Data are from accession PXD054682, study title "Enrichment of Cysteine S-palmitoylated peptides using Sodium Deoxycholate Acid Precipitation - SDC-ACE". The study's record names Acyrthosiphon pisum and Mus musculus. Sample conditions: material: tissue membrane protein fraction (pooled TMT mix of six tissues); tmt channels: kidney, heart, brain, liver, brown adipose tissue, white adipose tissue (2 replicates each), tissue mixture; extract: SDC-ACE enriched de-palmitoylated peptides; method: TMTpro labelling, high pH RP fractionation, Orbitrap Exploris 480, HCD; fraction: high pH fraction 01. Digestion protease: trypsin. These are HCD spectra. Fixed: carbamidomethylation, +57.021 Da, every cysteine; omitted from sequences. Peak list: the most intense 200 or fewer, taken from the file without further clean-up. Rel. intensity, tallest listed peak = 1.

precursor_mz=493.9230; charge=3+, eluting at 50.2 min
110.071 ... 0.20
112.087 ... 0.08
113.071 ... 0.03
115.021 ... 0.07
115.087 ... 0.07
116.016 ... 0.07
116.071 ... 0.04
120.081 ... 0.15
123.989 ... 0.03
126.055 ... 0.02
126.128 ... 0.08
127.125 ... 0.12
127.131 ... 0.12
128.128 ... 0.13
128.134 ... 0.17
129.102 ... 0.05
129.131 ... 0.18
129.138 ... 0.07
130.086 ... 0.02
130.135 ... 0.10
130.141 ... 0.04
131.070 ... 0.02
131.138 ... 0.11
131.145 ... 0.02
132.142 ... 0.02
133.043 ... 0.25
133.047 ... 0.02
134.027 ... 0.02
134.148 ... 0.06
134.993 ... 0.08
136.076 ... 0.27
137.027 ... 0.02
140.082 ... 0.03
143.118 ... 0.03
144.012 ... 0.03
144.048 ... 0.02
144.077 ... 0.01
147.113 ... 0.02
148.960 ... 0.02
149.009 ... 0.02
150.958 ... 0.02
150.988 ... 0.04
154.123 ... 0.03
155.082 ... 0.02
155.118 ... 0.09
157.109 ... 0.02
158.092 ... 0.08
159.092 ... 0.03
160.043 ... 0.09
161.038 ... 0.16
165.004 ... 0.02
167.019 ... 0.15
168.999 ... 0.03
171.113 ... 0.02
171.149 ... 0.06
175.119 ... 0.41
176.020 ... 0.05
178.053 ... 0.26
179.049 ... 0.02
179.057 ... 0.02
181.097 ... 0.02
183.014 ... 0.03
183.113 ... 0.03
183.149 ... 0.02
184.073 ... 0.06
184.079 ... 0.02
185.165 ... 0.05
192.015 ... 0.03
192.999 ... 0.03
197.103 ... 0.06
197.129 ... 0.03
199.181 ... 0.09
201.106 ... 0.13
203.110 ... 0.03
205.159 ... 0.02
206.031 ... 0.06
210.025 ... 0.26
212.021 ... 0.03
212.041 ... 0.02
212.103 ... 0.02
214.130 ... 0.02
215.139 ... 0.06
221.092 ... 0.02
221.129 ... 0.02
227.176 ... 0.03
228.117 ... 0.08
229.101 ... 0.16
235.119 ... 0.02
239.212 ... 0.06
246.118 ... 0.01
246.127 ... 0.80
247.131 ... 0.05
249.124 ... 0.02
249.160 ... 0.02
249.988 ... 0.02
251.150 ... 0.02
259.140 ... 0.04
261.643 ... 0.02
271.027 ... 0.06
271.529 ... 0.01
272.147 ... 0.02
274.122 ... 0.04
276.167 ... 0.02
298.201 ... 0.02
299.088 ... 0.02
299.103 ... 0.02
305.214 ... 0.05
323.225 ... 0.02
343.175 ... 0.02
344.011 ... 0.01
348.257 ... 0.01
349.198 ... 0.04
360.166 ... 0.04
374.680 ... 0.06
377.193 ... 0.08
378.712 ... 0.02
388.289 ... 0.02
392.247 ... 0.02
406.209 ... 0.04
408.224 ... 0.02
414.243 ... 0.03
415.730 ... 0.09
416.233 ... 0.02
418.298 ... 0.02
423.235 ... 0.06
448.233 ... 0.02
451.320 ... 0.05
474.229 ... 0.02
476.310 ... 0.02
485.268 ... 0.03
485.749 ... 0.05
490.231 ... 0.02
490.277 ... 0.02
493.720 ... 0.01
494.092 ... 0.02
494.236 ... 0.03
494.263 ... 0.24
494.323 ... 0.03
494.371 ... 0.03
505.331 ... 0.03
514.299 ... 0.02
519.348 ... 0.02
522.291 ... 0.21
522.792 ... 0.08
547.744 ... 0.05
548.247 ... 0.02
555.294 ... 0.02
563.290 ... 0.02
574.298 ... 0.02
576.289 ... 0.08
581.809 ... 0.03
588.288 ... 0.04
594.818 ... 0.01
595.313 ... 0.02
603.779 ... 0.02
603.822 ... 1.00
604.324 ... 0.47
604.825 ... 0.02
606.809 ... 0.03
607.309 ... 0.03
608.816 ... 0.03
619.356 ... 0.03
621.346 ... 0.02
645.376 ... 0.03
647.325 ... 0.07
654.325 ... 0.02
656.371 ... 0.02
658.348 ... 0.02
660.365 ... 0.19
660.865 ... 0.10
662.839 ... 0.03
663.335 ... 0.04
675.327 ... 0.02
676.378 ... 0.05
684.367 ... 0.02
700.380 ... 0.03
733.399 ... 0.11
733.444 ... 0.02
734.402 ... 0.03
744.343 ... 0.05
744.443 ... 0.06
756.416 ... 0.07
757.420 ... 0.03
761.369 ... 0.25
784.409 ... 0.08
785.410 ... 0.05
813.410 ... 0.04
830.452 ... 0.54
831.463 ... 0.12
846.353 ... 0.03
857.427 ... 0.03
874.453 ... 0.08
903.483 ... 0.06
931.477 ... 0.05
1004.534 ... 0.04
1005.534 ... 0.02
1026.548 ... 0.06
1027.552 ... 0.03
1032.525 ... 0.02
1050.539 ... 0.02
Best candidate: CIYGRPGGPVFTR
Confidence: very strong
Modified residues: only the fixed ones
Formula: C66H102N20O17S
Monoisotopic mass: 1478.7453 Da
Mass error: +1.3 ppm
Cleavages seen: 10 of 12
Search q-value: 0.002
Source protein: Dedicator of cytokinesis protein 9 (Dock9, Q8BIK4)
Protein positions: 692-704
Measured neutral mass: 1478.747 Da
Residues whose order the peaks leave open: G4-R5, P9-V10
Peak assignments: y11 2+ 603.822, a2 246.127, y8 830.452, y11 2+ isotope 604.324, y1 175.119, Imm-Y 136.076, a1 133.043, y10 2+ 522.291, y12 2+ 660.365, Imm-F 120.081, y7 733.399, y12 2+ isotope 660.865, y8 2+ 415.730, internal-YGR 377.193, Imm-R-NH3 112.087, y10 2+ isotope 522.792, y1-NH3 158.092, y3 423.235, y10-NH3 1026.548, a2 isotope 247.131, y6 676.378, y2-NH3 259.140, y3-NH3 406.209, b2 274.122, y5 619.356, y7 isotope 734.402, internal-PV 197.129, y9-NH3 2+ 485.268, y10-NH3 isotope 1027.552, internal-PGG 212.103, y8 2+ isotope 416.233, y2 276.167, internal-YG 221.092, internal-FT 249.124, internal-PG 155.082, internal-PGGPV 408.224, y11 2+ 2nd isotope 604.825, internal-FT-CO 221.129, internal-GR 214.130, y1-H2O 157.109, y11-NH3 2+ 595.313, internal-PGGPVF 555.294, internal-IYGR 490.277, y11-H2O 2+ 594.818